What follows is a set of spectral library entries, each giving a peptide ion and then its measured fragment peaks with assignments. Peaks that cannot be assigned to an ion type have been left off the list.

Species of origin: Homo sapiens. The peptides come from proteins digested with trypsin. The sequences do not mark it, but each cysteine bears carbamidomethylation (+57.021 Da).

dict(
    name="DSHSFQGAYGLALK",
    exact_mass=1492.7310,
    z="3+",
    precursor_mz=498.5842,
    ions=[(143.118, 10, "int GL-CO"), (147.113, 42, "y1"), (171.113, 7, "int GL"), (221.092, 7, "int YG"), (225.098, 12, "int SH"), (242.150, 31, "int GLA"), (260.197, 26, "y2"), (322.117, 8, "b3-H2O"), (331.234, 31, "y3"), (334.176, 14, "int YGL"), (340.126, 20, "b3"), (405.212, 21, "int AYGL"), (409.146, 16, "b4-H2O"), (427.157, 33, "b4"), (444.322, 11, "y4"), (501.340, 100, "y5"), (546.232, 36, "a5"), (556.215, 23, "b5-H2O"), (574.229, 14, "b5"), (664.403, 100, "y6"), (702.285, 8, "b6"), (735.438, 18, "y7"), (742.276, 15, "b7-NH3"), (759.302, 51, "b7"), (792.461, 45, "y8"), (813.313, 16, "b8-NH3"), (830.344, 23, "b8")]
)
Assignment confidence: 99%

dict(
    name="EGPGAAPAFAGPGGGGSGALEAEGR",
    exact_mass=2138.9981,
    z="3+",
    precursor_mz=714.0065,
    ions=[(155.082, 12, "int GP"), (175.119, 23, "y1"), (212.103, 11, "int GPG"), (232.141, 16, "y2"), (323.135, 13, "b4-H2O"), (329.160, 50, "y6-NH3^2+"), (394.171, 33, "b5-H2O"), (432.220, 26, "y4"), (465.208, 19, "b6-H2O"), (483.219, 12, "b6"), (561.261, 37, "y5"), (674.347, 35, "y6"), (745.382, 17, "y7"), (798.379, 16, "b9"), (889.431, 23, "y9"), (926.432, 17, "b11"), (946.457, 23, "y10"), (1003.482, 33, "y11"), (1060.504, 36, "y12"), (1117.521, 47, "y13"), (1196.558, 10, "y14-H2O"), (1214.575, 100, "y14"), (1271.600, 21, "y15")]
)
Assignment confidence: 99%

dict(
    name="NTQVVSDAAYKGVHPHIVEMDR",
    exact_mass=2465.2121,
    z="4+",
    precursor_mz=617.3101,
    ions=[(175.119, 42, "y1"), (188.103, 21, "a2"), (216.098, 17, "b2"), (498.752, 18, "y8^2+"), (645.319, 20, "y11^2+"), (649.295, 25, "y5"), (762.380, 26, "y6"), (790.909, 21, "y13^2+"), (996.493, 51, "y8"), (1133.566, 16, "y9"), (1417.733, 28, "y12"), (1651.839, 20, "y14"), (1722.881, 31, "y15"), (1924.936, 100, "y17"), (2024.008, 72, "y18")]
)
Assignment confidence: 99%